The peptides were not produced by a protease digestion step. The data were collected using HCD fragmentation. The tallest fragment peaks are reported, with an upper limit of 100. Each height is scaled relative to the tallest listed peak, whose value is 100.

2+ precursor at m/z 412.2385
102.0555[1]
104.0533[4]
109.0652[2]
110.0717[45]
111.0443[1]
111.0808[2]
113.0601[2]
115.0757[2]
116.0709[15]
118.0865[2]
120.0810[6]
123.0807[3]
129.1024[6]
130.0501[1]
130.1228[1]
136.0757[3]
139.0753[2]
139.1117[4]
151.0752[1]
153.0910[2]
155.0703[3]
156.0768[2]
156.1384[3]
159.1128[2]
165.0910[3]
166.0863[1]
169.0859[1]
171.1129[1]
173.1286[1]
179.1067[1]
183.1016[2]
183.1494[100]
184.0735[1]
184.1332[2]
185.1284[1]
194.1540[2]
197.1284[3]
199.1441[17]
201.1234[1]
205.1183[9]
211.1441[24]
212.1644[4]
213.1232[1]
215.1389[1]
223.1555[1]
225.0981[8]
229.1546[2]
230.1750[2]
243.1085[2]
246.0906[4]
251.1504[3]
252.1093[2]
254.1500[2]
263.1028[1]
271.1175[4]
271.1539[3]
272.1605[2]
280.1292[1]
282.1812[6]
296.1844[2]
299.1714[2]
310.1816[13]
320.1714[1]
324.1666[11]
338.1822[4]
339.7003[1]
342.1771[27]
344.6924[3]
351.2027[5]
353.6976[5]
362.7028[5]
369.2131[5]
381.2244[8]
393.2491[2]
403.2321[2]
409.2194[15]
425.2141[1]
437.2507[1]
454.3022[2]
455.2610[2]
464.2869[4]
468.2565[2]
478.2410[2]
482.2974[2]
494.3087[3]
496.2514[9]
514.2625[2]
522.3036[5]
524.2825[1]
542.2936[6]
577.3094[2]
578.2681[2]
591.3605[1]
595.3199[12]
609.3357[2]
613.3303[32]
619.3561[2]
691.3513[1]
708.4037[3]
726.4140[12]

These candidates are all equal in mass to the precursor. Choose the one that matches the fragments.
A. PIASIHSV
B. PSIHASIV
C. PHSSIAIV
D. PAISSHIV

Pick A, PIASIHSV. Count of matched b and y ions: 14 for A, 3 for B, 3 for C and 7 for D.

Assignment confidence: secure
Peak labels: 110.0717 [imm(H)], 118.0865 [y1], 173.1286 [int. SI-CO], 183.1494 [a2], 185.1284 [int. IA], 201.1234 [int. SI], 205.1183 [y2], 211.1441 [b2], 223.1555 [int. IH-CO], 225.0981 [int. HS], 251.1504 [int. IH], 254.1500 [int. IAS-H2O], 272.1605 [int. IAS], 282.1812 [b3], 310.1816 [b6++], 320.1714 [int. SIH-H2O], 324.1666 [y3-H2O], 338.1822 [int. SIH], 342.1771 [y3], 344.6924 [b7-H2O++], 351.2027 [b4-H2O], 353.6976 [b7++], 369.2131 [b4], 403.2321 [parent-H2O++], 409.2194 [int. ASIH], 425.2141 [int. SIHS], 437.2507 [y4-H2O], 454.3022 [a5], 455.2610 [y4], 464.2869 [b5-H2O], 482.2974 [b5], 524.2825 [y5-H2O], 542.2936 [y5], 591.3605 [a6], 595.3199 [y6-H2O], 613.3303 [y6], 619.3561 [b6], 708.4037 [y7-H2O], 726.4140 [y7]